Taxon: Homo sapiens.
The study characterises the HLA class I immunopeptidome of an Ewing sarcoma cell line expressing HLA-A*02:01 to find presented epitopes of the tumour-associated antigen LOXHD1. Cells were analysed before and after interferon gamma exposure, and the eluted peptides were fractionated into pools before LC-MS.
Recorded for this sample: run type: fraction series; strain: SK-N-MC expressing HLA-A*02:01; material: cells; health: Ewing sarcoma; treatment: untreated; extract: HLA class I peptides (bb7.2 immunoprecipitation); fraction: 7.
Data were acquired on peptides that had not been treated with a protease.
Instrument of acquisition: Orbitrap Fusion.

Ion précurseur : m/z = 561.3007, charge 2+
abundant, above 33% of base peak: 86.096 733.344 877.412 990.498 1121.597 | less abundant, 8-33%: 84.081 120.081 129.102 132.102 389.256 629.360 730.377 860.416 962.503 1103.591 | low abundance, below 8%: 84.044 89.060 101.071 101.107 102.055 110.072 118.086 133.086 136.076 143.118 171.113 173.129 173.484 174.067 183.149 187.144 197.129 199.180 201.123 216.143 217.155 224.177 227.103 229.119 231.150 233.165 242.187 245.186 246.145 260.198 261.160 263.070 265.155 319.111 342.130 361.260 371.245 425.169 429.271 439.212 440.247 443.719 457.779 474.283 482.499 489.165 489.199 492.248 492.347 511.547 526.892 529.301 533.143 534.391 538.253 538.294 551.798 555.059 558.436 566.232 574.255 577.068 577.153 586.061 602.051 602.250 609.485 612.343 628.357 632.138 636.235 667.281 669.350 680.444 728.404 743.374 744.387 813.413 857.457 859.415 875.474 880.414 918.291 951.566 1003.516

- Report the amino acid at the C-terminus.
  Leucine or isoleucine (L/I)

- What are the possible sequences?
    KLFPEDM(+15.99)IL (0.98)

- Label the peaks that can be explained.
  132.102 y1 +L, 245.186 y2 +I, 733.344 y6, 880.414 y7 +F, 242.187 b2 +KL, 389.256 b3 +F, 730.377 b6 +PED, 877.412 b7 +M(+15.99), 439.212 b7^2, 990.498 b8 +I, 669.350 y6-CH4SO, 224.177 b2-H2O, 371.245 b3-H2O, 813.413 b7-CH4SO, 101.107 a1, 361.260 a3, 962.503 a8, 529.301 prec-CH4SO^2, 1121.597 prec, 227.103 int. PE, 233.165 int. LF-CO, 261.160 int. LF, 263.070 int. DM(+15.99), 342.130 int. PED, 489.165 int. PEDM(+15.99), 489.199 int. FPED, 602.250 int. PEDM(+15.99)I, 84.044 Imm-E-H2O, 84.081 Imm-K-NH3, 86.096 Imm-L/I, 102.055 Imm-E, 120.081 Imm-F

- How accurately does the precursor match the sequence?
  The theoretical m/z is 561.2992, which gives an error of +2.7 ppm.